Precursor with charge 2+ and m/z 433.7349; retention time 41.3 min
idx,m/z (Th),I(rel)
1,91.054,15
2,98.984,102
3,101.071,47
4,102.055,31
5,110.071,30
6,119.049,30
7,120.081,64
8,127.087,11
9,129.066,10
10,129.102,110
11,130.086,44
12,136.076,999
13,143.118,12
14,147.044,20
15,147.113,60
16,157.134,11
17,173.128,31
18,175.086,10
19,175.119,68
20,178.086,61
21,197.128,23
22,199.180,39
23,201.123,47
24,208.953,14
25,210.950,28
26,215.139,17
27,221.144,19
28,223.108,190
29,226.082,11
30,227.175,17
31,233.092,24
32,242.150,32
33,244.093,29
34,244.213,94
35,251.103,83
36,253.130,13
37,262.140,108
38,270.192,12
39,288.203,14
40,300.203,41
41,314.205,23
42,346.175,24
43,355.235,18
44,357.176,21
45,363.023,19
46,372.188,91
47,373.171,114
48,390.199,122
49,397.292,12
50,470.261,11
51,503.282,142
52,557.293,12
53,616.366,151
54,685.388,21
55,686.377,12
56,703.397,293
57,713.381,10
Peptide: YSLIQDK
How sure: 0.99
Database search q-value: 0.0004
Taxon: Entamoeba histolytica
Observed mass: 865.455 Da
Identified fragments:
136.076,imm Y
703.397,y6
223.108,a2
616.366,y5
503.282,y4
390.199,y3
373.171,y3-NH3
129.102,y1-H2O
262.140,y2
372.188,y3-H2O
251.103,b2
147.113,y1
201.123,internal-SL
101.071,imm Q
130.086,y1-NH3
199.180,internal-LI-CO
242.150,internal-IQ
173.128,internal-SL-CO
244.093,internal-QD
233.092,b2-H2O
346.175,b3-H2O
314.205,internal-SLI
685.388,y6-H2O
357.176,internal-IQD
355.235,internal-LIQ
227.175,internal-LI
686.377,y6-NH3
470.261,internal-LIQD

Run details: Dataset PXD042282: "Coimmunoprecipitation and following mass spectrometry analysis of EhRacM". Organism: Entamoeba histolytica HM-1:IMSS. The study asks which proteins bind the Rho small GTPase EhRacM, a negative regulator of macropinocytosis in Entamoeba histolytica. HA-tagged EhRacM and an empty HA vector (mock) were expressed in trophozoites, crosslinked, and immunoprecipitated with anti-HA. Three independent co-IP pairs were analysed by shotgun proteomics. Sample details: strain: HM-1:IMSS; material: trophozoites; genotype: HA-EhRacM overexpression; treatment: DSP crosslinking; medium: BIS medium; extract: anti-HA co-immunoprecipitation eluate. Digestion of the proteins employed trypsin. Instrument: Orbitrap Fusion Lumos.